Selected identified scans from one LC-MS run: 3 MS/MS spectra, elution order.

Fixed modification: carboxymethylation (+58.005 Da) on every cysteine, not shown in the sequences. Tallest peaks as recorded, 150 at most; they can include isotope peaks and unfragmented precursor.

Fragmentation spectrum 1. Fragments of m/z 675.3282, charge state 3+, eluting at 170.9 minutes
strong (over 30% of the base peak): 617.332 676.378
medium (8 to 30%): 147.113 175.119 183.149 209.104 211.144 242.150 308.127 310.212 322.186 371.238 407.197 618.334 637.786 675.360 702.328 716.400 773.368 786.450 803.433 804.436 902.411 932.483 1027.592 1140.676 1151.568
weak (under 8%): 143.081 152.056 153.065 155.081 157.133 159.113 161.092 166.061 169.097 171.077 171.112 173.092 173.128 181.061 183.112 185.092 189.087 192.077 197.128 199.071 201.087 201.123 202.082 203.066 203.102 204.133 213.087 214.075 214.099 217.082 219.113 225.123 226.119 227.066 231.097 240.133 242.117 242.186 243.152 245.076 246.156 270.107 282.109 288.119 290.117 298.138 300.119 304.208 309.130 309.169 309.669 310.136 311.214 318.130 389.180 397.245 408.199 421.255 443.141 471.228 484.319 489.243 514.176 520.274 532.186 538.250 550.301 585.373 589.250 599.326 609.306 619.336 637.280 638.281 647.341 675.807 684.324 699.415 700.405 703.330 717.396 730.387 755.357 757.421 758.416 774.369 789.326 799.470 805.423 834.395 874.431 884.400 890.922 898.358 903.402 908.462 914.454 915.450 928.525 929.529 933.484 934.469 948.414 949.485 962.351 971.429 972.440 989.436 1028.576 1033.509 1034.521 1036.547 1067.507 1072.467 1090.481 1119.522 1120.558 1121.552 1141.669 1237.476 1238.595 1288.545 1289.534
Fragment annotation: {"617.332": "y5", "308.127": "y2", "803.433": "y7", "618.334": "y5+i", "407.197": "y3", "902.411": "b8", "804.436": "y7+i", "932.483": "y8", "310.212": "internal-VPL", "702.328": "b6", "147.113": "y1", "716.400": "y6", "773.368": "b7", "309.169": "y5^2", "1120.558": "y10", "619.336": "y5+2i", "242.186": "b2", "300.119": "internal-EST-18", "933.484": "y8+i", "520.274": "y4", "471.228": "internal-PLVC", "971.429": "b9-18", "288.119": "internal-SEA", "989.436": "b9", "914.454": "y8-18", "774.369": "b7+i", "408.199": "y3+i", "318.130": "internal-EST", "270.107": "internal-SEA-18", "309.130": "y2+i", "972.440": "b9-18+i", "1288.545": "b12-18", "1121.552": "y10+i", "884.400": "b8-18", "309.669": "y5^2+i", "290.117": "y2-18", "1072.467": "b10-18", "311.214": "internal-VPL+i", "684.324": "b6-18", "755.357": "b7-18", "703.330": "b6+i", "397.245": "internal-SVPL", "915.450": "y8-18+i", "1090.481": "b10"}
Hits:
* LKEDSEAESTESVPLVCK with an M+2 precursor (0.99)
Calculated monoisotopic mass: 2020.9511 Da
Precursor neutral mass: 2022.963 Da (M+2 peak)
Order taken from the database: L1-K2, E3-E6

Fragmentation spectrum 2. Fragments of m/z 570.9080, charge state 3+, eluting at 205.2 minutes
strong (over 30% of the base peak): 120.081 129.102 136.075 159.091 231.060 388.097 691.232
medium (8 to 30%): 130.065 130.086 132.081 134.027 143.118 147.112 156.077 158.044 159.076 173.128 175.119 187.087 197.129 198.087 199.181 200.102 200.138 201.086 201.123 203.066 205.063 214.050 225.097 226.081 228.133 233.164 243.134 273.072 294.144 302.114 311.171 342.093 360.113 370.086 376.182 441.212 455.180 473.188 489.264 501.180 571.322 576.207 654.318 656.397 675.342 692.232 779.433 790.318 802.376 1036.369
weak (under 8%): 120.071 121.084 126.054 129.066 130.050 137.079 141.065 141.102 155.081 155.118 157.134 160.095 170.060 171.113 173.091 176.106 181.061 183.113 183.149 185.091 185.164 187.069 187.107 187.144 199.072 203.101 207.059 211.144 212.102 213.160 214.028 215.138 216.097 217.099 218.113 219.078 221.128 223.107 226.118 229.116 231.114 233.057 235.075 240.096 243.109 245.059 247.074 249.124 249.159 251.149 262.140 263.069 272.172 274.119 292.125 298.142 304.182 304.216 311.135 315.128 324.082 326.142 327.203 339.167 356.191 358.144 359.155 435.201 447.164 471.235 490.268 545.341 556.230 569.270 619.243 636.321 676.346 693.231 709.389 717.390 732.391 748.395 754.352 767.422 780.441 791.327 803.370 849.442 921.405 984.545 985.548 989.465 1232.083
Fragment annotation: {"691.232": "b5", "159.091": "immonium W", "129.102": "y1-18", "376.182": "y3", "692.232": "b5+i", "489.264": "y4", "147.112": "y1", "675.342": "y5", "130.086": "y1-17", "576.207": "b4", "1036.369": "b8", "921.405": "y7", "262.140": "y2", "676.346": "y5+i", "490.268": "y4+i", "693.231": "b5+2i", "359.155": "y3-17", "160.095": "immonium W+i", "447.164": "b3"}
Hits:
* RECEDVMDWINDK (0.99)
Calculated monoisotopic mass: 1709.7025 Da
Precursor neutral mass: 1709.702 Da
Order taken from the database: R1-C3, M7-D8

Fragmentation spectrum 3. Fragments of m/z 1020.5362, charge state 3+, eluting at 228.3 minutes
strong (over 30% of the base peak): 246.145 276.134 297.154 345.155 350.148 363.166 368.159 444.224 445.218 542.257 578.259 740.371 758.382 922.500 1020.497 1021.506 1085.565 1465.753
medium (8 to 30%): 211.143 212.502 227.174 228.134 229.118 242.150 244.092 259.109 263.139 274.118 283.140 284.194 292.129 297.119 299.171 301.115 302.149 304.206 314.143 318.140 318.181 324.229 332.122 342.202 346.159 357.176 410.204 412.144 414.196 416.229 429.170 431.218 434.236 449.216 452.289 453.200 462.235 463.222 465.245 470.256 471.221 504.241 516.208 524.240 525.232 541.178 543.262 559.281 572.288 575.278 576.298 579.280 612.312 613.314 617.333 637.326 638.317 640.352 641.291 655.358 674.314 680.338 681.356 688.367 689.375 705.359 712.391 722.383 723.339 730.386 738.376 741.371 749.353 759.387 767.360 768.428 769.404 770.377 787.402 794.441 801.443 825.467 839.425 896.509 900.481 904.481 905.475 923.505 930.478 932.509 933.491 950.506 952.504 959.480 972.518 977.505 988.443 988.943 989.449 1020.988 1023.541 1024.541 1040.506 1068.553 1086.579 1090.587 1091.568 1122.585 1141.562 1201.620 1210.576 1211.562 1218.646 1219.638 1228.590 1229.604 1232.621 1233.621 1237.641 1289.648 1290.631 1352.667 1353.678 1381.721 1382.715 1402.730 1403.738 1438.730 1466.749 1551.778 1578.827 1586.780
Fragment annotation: {"444.224": "b4-18", "345.155": "b3-18", "297.154": "internal-PAQ", "276.134": "b2", "246.145": "y2", "740.371": "b7-18", "758.382": "b7", "542.257": "b5-17", "363.166": "b3", "368.159": "internal-YFG", "462.235": "b4", "229.118": "y2-17", "612.312": "b6-18", "429.170": "internal-DQGQ", "283.140": "internal-QPG", "741.371": "b7-18+i", "452.289": "internal-PLLQ", "299.171": "internal-GQL", "787.402": "y7", "414.196": "y4-17", "900.481": "y8", "1228.590": "b12", "759.387": "b7+i", "559.281": "b5", "314.143": "internal-QGQ", "357.176": "y3-17", "674.314": "y6", "259.109": "b2-17", "1229.604": "b12+i", "431.218": "y4", "342.202": "internal-LLD", "1438.730": "b14", "301.115": "internal-DQG", "346.159": "b3-18+i", "284.194": "internal-GIL", "434.236": "a4", "1210.576": "b12-18", "318.181": "internal-FGI", "228.134": "y2-18", "1211.562": "b12-17", "543.262": "b5-17+i", "1040.506": "b10", "730.386": "a7", "1141.562": "b11", "770.377": "y7-17", "613.314": "b6-18+i", "324.229": "internal-PLL", "471.221": "internal-PGQTS"}
Hits:
* FQSVPAQPGQTSPLLQYFGILLDQGQLN (0.90)
Calculated monoisotopic mass: 3058.5764 Da
Precursor neutral mass: 3058.587 Da
Order taken from the database: F1-Q2, A6-Q7, P8-Q10, P13-L14, L15-I20, D23-Q24, G25-Q26, L27-N28

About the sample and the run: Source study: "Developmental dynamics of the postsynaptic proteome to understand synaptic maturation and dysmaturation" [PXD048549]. The study's record names Callithrix jacchus and Mus musculus. Experimental condition: health: normal; time: adult; extract: postsynaptic density fraction. Cleaved with trypsin. Spectra were recorded on Q Exactive HF-X using HCD fragmentation.